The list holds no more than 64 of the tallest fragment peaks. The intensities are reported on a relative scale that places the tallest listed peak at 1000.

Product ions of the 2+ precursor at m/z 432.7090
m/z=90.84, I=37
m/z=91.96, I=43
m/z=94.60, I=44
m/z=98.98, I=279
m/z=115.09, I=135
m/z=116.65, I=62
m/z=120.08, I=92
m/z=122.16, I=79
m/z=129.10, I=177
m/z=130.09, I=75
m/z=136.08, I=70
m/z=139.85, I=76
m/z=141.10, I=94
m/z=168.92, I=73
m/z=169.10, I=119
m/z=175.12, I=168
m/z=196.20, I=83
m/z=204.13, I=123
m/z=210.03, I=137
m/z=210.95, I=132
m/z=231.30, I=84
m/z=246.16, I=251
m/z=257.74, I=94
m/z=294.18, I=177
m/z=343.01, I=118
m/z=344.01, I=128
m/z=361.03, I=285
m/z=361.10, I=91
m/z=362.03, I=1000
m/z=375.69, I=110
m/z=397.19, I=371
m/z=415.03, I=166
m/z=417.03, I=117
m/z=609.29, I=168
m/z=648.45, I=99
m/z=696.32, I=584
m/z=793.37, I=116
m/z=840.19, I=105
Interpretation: APSGEEFK
Probability: 95%
Chemical formula: C38H57N9O14; Calculated monoisotopic mass: 863.4025 Da; Error: +1.1 ppm; Cleavages seen: 4 of 7; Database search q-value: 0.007; From protein: N-alpha-acetyltransferase 40 (Naa40, Q9VAI4); Precursor neutral mass: 863.403 Da; Order not shown by the fragments: G4-E6, F7-K8
Marked peaks: imm. F (120.08); y1-H2O (129.10); y1-NH3 (130.09); a2 (141.10); b2 (169.10); y2 (294.18); y7(2+) (397.19); y5 (609.29); y6 (696.32); y7 (793.37)

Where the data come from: Taxonomy: Drosophila melanogaster. Proteins were proteolysed with trypsin. Recorded on Orbitrap Fusion Lumos. Peaks come from MaxQuant's processed lists, in which most multiply charged fragments are given as 1+.